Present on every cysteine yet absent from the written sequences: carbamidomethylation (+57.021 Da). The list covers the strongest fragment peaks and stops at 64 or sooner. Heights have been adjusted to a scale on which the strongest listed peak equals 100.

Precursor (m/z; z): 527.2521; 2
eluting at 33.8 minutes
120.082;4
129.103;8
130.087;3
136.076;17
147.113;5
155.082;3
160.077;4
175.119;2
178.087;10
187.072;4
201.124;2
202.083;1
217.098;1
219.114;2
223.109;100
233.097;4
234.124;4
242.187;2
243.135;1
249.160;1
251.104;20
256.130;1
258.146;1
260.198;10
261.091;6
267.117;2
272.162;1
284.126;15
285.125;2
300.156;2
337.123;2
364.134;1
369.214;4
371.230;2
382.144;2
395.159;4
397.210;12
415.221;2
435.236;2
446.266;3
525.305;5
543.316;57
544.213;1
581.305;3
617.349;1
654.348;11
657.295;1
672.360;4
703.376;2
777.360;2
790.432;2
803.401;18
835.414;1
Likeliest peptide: SYMEPGELK [high, 99%]
Modified residues: none; Elemental formula: C46H72N10O16S; Error: +4.6 ppm; Matched intensity: 83%; Precursor neutral mass: 1052.490 Da; Residues the ladder does not order: S1-Y2, G6-E7
Peak labels: 129.103 = y1-H2O, 130.087 = y1-NH3, 136.076 = Y immonium, 147.113 = y1, 155.082 = int. PG, 187.072 = int. GE, 223.109 = a2, 233.097 = int. ME-CO, 242.187 = y2-H2O, 243.135 = int. EL, 251.104 = b2, 260.198 = y2, 261.091 = int. ME, 272.162 = y5++, 284.126 = int. EPG, 300.156 = int. GEL, 364.134 = b3-H2O, 371.230 = y3-H2O, 382.144 = b3, 397.210 = int. PGEL, 446.266 = y4, 525.305 = y5-H2O, 543.316 = y5, 654.348 = y6-H2O, 672.360 = y6, 803.401 = y7

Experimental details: This sample is of Homo sapiens origin. Fragmented by HCD.